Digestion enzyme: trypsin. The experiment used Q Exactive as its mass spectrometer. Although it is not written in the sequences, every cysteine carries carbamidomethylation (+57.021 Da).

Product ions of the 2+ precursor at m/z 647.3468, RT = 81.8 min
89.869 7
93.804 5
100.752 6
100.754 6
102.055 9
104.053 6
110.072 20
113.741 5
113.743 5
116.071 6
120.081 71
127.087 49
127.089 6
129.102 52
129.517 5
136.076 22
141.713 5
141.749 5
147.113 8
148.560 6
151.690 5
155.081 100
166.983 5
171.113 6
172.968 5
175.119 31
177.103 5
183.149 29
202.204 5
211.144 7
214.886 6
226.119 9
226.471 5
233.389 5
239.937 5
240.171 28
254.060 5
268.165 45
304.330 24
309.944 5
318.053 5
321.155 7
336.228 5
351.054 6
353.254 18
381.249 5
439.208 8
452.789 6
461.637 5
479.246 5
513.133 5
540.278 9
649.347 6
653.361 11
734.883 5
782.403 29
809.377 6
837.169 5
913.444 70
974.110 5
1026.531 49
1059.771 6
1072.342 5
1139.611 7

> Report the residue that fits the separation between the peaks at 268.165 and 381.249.
Spacing 113.084 -> leucine or isoleucine (L/I), residue mass 113.084.

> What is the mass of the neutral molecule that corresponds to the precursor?
The neutral mass is 1292.679 Da, from (m/z − 1.00728) × 2.

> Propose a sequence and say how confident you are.
GPILMELTTYR [near certain]

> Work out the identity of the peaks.
* 155.081 = b(2)
* 913.444 = y(7)
* 1026.531 = y(8)
* 127.087 = a(2)
* 268.165 = b(3)
* 175.119 = y(1)
* 782.403 = y(6)
* 183.149 = PI-CO internal
* 240.171 = a(3)
* 136.076 = imm. Y
* 353.254 = a(4)
* 653.361 = y(5)
* 102.055 = imm. E
* 540.278 = y(4)
* 211.144 = PI internal
* 321.155 = y(2)-NH3
* 1139.611 = y(9)
* 104.053 = imm. M
* 381.249 = b(4)

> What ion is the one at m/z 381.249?
The signal at m/z 381.249 corresponds to b(4), namely the first 4 residues (GPIL), charge 1+.